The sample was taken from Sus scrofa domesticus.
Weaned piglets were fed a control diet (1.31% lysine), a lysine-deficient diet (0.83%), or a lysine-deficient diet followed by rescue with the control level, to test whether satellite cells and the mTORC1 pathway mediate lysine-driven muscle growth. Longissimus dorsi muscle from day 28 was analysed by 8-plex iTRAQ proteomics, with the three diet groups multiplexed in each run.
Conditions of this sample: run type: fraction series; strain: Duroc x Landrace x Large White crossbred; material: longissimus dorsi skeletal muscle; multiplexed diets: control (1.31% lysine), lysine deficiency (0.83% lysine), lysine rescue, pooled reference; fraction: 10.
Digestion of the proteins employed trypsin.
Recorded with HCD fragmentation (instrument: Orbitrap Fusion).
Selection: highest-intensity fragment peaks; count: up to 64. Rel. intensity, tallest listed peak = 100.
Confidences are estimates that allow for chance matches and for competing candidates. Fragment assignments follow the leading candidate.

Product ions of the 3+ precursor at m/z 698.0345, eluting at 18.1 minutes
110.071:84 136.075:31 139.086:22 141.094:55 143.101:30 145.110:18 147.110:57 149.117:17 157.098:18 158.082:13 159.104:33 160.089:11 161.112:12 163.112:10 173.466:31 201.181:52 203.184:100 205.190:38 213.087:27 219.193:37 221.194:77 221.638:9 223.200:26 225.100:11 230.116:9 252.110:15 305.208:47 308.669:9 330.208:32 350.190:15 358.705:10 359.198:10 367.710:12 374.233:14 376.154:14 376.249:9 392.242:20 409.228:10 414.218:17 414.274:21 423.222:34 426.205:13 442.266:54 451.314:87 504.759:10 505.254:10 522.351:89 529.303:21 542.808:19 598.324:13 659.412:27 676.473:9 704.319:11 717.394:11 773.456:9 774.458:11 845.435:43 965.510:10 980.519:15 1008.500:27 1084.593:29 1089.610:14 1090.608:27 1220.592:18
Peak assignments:
  451.314 y1 +K[iTRAQ8plex]
  522.351 y2 +A
  659.412 y3 +H
  330.208 y3++
  773.456 y4 +N
  1084.593 y7 +PDV
  542.808 y7++
  442.266 b1 +[iTRAQ8plex]-H
  221.638 b1++
  529.303 b2 +S
  308.669 b3++ +S
  717.394 b4 +T
  359.198 b4++
  845.435 b5 +Q
  423.222 b5++
  1008.500 b6 +Y
  504.759 b6++
  1220.592 b8 +PD
  598.324 b3-H2O
  350.190 b4-H2O++
  414.218 b5-H2O++
  414.274 a1
  213.087 int. PD
  252.110 int. NH
  110.071 imm H
  136.075 imm Y
Likeliest peptide: [iTRAQ8plex]-HSSTQYPDVNHAK[iTRAQ8plex], near certain
Modified residues: an iTRAQ 8-plex tag on the N-terminus and an iTRAQ 8-plex tag on K13
Calculated mass: 2091.0959 Da
Matched intensity: 45%
Bonds covered: 11 of 12
Neutral mass: 2091.082 Da
Cleavage: one end was not made by the enzyme
Stretches of unproven order: P7-D8